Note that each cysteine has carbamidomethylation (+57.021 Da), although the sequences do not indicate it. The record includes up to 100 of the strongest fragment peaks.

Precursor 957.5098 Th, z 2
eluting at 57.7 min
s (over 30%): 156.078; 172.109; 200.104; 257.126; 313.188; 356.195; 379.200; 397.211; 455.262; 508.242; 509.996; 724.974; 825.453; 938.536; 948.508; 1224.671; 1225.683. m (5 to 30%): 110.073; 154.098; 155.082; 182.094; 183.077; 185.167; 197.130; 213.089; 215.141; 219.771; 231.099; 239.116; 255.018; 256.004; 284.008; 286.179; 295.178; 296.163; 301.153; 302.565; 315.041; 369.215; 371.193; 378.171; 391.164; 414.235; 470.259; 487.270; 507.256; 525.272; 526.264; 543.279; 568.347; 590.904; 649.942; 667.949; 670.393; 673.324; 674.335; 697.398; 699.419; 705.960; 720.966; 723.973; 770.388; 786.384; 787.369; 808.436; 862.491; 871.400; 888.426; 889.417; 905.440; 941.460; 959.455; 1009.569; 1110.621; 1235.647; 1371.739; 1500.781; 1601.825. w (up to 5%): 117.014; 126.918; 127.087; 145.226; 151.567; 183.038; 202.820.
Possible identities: {"QALTEFNTAIQEIVVTH": "99%"}
Monoisotopic mass: 1912.9894 Da
Bond coverage: 15 of 16
Protein: Endoribonuclease LACTB2 (LACTB2, Q53H82)
Residues: 61-77
Taxon: Homo sapiens
Annotation: {"257.126": "y2", "156.078": "y1", "313.188": "b3", "200.104": "b2", "455.262": "y4", "1225.683": "y11 iso1", "1224.671": "y11", "397.211": "b4-NH3", "356.195": "y3", "938.536": "y8", "825.453": "y7", "172.109": "a2", "948.508": "precursor-H2O^2", "231.099": "internal TE", "1009.569": "y9", "182.094": "b2-H2O", "296.163": "b3-NH3", "525.272": "b5-H2O", "1371.739": "y12", "1500.781": "y13", "110.073": "imm H", "1110.621": "y10", "959.455": "b9-NH3", "568.347": "y5", "697.398": "y6", "543.279": "b5", "239.116": "y2-H2O", "371.193": "internal IQE", "213.089": "internal TE-H2O", "1601.825": "y14", "888.426": "b8-NH3", "295.178": "b3-H2O", "787.369": "b7-NH3", "215.141": "internal LT", "786.384": "b7-H2O", "197.130": "internal LT-H2O", "673.324": "b6-NH3", "286.179": "internal ALT", "905.440": "b8", "391.164": "internal EFN", "414.235": "b4", "378.171": "internal TEF", "183.077": "b2-NH3"}

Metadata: Organism of origin: Homo sapiens. Fragmentation was done with HCD.